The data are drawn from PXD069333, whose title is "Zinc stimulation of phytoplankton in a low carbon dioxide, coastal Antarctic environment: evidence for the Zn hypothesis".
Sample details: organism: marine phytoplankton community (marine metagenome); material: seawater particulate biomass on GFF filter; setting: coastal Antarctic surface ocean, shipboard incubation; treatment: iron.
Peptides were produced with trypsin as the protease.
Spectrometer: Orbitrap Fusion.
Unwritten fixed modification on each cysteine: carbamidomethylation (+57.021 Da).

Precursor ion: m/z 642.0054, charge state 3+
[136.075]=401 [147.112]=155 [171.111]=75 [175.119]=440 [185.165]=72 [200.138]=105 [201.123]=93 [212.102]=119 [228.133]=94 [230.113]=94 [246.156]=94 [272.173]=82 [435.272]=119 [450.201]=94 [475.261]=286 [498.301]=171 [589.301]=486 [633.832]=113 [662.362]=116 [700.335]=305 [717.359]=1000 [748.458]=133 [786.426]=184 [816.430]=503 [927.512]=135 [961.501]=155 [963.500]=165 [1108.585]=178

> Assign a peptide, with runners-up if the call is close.
1. KAANLYTQAFVQNTQAR	very high

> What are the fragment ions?
175.12,y_1
246.16,y_2
475.26,y_4
589.30,y_5
717.36,y_6
816.43,y_7
963.50,y_8
200.14,b_2
498.30,b_5
961.50,b_9
1108.59,b_10
700.34,y_6-17
212.10,int(TQ-18)
228.13,int(NL)
230.11,int(TQ)
136.08,Y immonium

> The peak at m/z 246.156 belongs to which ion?
The m/z 246.156 peak is y_2, meaning the last 2 residues (AR), charge 1+.

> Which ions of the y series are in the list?
y1, y2, y4, y5, y6, y7 and y8.

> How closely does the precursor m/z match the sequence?
Theoretical m/z 642.0060; mass error -1.0 ppm.